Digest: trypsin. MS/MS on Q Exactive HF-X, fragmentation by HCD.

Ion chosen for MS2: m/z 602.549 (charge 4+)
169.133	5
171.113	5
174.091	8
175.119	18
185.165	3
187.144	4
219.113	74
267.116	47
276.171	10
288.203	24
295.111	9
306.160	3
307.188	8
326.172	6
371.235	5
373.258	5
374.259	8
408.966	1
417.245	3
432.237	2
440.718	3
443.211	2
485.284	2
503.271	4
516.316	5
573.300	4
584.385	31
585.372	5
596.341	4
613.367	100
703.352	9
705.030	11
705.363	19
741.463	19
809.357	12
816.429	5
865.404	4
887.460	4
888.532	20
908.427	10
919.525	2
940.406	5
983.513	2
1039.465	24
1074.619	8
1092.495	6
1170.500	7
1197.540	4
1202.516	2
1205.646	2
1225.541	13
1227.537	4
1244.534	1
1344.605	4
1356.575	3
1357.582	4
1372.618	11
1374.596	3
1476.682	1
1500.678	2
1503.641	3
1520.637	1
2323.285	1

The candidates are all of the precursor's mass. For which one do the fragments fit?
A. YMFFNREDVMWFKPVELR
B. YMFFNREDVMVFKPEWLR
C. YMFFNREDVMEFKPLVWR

Candidate A. The b and y ion matches total 14 for A, 8 for B and 7 for C.

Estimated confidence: 99%
Matched peaks:
m/z 175.119: y1
m/z 288.203: y2
m/z 417.245: y3
m/z 516.316: y4
m/z 613.367: y5
m/z 307.188: y5++
m/z 741.463: y6
m/z 371.235: y6++
m/z 888.532: y7
m/z 1074.619: y8
m/z 1205.646: y9
m/z 983.513: y15++
m/z 705.030: y16+++
m/z 295.111: b2
m/z 596.341: y5-NH3
m/z 267.116: a2
m/z 276.171: int FK
m/z 326.172: int PVE
m/z 705.363: y16+++ 13C